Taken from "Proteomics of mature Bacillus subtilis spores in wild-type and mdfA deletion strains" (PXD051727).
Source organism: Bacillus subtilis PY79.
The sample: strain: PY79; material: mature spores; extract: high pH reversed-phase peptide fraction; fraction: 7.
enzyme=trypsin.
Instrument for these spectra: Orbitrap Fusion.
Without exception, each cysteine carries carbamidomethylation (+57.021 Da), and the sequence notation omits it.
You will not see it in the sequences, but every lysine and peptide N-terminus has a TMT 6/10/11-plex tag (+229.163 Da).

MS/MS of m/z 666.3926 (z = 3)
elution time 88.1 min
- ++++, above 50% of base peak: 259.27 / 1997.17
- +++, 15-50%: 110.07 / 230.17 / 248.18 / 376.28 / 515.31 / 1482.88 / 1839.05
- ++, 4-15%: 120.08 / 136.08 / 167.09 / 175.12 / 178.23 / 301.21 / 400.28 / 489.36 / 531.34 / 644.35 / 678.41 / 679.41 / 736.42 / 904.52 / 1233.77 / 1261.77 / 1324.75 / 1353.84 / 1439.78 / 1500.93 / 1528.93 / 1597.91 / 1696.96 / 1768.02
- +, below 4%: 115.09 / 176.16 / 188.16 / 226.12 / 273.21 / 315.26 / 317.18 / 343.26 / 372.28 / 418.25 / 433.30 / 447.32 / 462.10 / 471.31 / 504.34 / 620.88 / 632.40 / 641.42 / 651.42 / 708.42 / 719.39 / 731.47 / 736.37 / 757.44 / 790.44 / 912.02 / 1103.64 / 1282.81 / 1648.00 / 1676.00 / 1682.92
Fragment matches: precursor = 1997.17; intact tag = 230.17; y10 = 1482.88; b3 = 515.31; F immonium = 120.08; b7 = 1261.77; y11 = 1597.91; y6 = 736.42; b1 = 301.21; b4 = 644.35; y1 = 175.12; y9 = 1353.84; y12 = 1696.96; b10 = 1528.93; a10 = 1500.93; b2 = 400.28; a7 = 1233.77; a11 = 1648.00; a1 = 273.21; b11 = 1676.00; y8²⁺ = 620.88; y6-NH3 = 719.39; b5 = 757.44; b9²⁺ = 708.42; a2 = 372.28
Possible identities:
- AVDEIFKPGLFFR, very high
Mods: only the fixed ones
Molecular formula: C91[13C]8H151N19[15N]2O22
Mass error: +0.4 ppm
Intensity explained: 43%
Bonds covered: 10 of 12
Source protein: Phosphoribosylamine--glycine ligase (purD, P12039)
Organism: Bacillus subtilis